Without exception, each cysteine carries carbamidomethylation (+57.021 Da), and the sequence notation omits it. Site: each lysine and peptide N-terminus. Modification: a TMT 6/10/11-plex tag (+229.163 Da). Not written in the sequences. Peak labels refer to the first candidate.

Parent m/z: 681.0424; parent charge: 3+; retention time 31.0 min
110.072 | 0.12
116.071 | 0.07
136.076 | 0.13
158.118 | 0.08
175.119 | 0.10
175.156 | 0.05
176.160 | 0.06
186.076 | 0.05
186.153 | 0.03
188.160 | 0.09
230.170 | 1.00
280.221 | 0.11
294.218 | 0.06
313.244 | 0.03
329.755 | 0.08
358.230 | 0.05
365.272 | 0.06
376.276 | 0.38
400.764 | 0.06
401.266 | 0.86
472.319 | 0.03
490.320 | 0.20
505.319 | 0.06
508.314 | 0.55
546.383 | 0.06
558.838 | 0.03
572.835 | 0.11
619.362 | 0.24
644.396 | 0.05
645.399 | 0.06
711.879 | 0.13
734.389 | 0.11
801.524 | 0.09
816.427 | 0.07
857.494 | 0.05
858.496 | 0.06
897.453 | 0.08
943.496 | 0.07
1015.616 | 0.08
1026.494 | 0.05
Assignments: {"y1": 376.276, "y2": 490.320, "y3": 619.362, "y4": 734.389, "y5": 897.453, "y6": 1026.494, "b1 2+": 294.218, "b3": 801.524, "b3 2+": 401.266, "b5": 1015.616, "b5 2+": 508.314, "b6 2+": 572.835, "b8 2+": 711.879, "Y immonium": 136.076, "cleaved tag": 230.170}
Candidate: KVDVDEYDENK
Estimated probability: 0.99
Formula: C81[13C]12H148N17[15N]3O30
Calculated mass: 2040.0984 Da
Error: +3.4 ppm
Matched intensity: 72%
Cleavages seen: 8 of 10
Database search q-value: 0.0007
Order not fixed by the main ion series: V2-D3, V4-D5

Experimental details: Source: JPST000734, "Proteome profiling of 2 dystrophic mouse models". Sample species: Mus musculus. Recorded for this sample: strain: C57BL/6 background; material: tibialis anterior muscle; health: mixed: healthy and Duchenne muscular dystrophy models; time: 80 weeks of age; multiplexed genotypes: wild type, mdx, mdx52 (3 mice each); fraction: IEF fraction 31. For digestion, trypsin was used. MS instrument: Q Exactive | fragmentation: HCD.